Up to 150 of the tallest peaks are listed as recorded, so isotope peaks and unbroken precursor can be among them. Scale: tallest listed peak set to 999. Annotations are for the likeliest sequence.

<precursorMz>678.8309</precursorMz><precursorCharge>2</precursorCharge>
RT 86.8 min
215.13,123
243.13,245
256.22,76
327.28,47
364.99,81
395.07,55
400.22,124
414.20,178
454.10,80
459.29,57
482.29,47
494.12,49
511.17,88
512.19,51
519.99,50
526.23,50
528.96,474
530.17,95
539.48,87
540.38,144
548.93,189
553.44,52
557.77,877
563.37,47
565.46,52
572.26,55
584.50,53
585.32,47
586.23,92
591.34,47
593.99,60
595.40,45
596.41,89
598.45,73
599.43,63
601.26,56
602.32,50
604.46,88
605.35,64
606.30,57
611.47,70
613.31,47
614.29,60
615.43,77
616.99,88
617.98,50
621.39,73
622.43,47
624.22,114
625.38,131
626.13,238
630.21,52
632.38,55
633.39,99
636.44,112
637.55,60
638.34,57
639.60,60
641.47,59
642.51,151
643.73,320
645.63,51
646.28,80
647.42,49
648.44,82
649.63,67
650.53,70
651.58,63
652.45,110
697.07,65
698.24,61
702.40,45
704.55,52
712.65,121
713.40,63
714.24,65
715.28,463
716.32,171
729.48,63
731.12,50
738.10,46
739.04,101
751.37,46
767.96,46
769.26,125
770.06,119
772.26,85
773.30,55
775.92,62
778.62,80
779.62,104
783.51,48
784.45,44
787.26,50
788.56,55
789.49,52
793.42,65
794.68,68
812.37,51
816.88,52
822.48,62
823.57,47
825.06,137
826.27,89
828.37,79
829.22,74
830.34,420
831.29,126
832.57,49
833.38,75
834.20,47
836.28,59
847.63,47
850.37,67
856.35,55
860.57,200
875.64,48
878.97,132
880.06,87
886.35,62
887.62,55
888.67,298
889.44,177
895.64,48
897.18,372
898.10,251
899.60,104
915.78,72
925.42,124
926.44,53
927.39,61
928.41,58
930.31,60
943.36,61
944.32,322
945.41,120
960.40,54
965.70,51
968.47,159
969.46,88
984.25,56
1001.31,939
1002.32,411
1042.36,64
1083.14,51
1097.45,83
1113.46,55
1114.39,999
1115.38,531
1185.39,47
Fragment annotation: 215.13 is a(2); 243.13 is b(2); 256.22 is y(2); 327.28 is y(3); 395.07 is b(4)-H2O; 414.20 is y(4); 511.17 is y(5)-H2O; 528.96 is y(5); 557.77 is y(10)²⁺; 624.22 is b(6)-H2O; 715.28 is y(6); 716.32 is y(6) isotope; 828.37 is b(7); 830.34 is y(7); 831.29 is y(7) isotope; 925.42 is b(8)-H2O; 943.36 is b(8); 944.32 is y(8); 945.41 is y(8) isotope; 1001.31 is y(9); 1002.32 is y(9) isotope; 1097.45 is y(10)-NH3; 1114.39 is y(10); 1115.38 is y(10) isotope
Possible peptides:
- LELGNDWDSATK(+8.01) 0.99
Elemental formula: C52[13C]6H89N13[15N]2O22; Calculated monoisotopic mass: 1355.6449 Da; Matched intensity: 41%; Cleavages seen: 9 of 11; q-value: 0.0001; Source protein: Protein mono-ADP-ribosyltransferase PARP4 (PARP4, Q9UKK3); Residues: 1690-1701; Protein's organism: Homo sapiens; Measured neutral mass: 1355.647 Da; Residues the ladder does not order: L1-E2, T11-K12

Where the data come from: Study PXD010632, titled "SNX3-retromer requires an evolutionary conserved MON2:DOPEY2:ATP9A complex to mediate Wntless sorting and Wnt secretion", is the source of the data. The sample analysed here came from Homo sapiens. Sample details: strain: RPE-1; material: cell lysate; extract: GFP nanotrap immunoprecipitation; silac channels: GFP (light), GFP-SNX3 (medium), GFP-SNX12 (heavy). Proteins were subjected to digestion with trypsin. MS/MS on LTQ Orbitrap Velos, fragmentation by CID. MS2 resolution: low (0.5 m/z tolerance).